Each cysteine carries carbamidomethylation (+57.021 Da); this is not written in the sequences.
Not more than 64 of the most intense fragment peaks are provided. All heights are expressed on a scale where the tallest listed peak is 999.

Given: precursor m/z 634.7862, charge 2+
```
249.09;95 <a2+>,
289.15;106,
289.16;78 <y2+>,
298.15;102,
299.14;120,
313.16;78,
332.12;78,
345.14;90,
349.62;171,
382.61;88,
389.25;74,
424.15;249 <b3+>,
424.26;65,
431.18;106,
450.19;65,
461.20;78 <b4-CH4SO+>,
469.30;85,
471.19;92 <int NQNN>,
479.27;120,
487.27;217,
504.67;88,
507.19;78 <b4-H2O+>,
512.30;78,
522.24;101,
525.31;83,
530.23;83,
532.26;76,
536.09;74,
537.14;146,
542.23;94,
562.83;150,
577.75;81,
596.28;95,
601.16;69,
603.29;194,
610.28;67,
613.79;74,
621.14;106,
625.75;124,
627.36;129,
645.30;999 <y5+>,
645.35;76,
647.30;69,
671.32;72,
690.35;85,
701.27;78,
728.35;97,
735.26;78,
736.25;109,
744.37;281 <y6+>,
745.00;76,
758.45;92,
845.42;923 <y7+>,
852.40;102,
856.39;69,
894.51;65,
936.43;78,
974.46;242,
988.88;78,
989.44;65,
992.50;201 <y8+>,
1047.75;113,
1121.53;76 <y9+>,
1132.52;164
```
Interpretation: M(ox)EFTVNQNNR
How sure: near certain, 99%
Mods: oxidation on M1
Elemental formula: C51H81N17O19S
Precursor error: -2.9 ppm
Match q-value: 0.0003

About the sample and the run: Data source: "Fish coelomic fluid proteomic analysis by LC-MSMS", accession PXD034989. Cleavage enzyme: trypsin. Mass spectrometer: timsTOF Pro.